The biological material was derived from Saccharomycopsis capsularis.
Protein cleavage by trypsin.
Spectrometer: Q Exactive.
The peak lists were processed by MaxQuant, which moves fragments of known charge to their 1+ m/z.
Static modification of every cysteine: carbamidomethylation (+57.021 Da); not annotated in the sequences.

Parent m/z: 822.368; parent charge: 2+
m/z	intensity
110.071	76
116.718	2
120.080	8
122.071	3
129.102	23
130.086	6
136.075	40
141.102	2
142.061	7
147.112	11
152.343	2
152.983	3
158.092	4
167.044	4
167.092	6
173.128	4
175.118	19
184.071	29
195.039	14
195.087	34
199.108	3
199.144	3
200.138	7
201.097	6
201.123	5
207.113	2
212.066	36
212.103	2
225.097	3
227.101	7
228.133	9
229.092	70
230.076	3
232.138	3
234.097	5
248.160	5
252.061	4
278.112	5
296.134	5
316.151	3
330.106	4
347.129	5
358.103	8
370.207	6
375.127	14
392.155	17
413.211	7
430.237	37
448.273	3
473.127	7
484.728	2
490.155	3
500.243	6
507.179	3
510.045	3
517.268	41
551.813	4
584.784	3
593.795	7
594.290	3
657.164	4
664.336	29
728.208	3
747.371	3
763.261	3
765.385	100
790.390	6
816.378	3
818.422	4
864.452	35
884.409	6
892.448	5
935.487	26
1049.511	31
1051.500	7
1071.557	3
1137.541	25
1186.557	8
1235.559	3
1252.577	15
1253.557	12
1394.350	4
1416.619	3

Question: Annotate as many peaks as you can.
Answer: y1 at 175.118 | y2 at 232.138 | y4 at 430.237 | y5 at 517.268 | y6 at 664.336 | y7 at 765.385 | y8 at 864.452 | y9 at 935.487 | y11 at 1137.541 | y12 at 1252.577 | b2 at 229.092 | b3 at 392.155 | b4 at 507.179 | y1-17 at 158.092 | y4-17 at 413.211 | y5-17 at 500.243 | y7-18 at 747.371 | b2-17 at 212.066 | b3-17 at 375.127 | b4-17 at 490.155 | a2 at 201.097 | internal VT-28 at 173.128 | internal PT at 199.108 | internal VT at 201.123 | internal NY at 278.112 | F immonium at 120.080 | Y immonium at 136.075

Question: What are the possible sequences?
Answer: NNYDSDAVTFSPTGR
Match confidence: secure

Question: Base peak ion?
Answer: m/z 765.385: y7, the last 7 residues (TFSPTGR), charge 1+.

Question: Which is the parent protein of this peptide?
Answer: Proteasome core particle subunit alpha 6 (DASC09_039890, A0AAV5QPP7, Saccharomycopsis crataegensis), residues 4 to 18.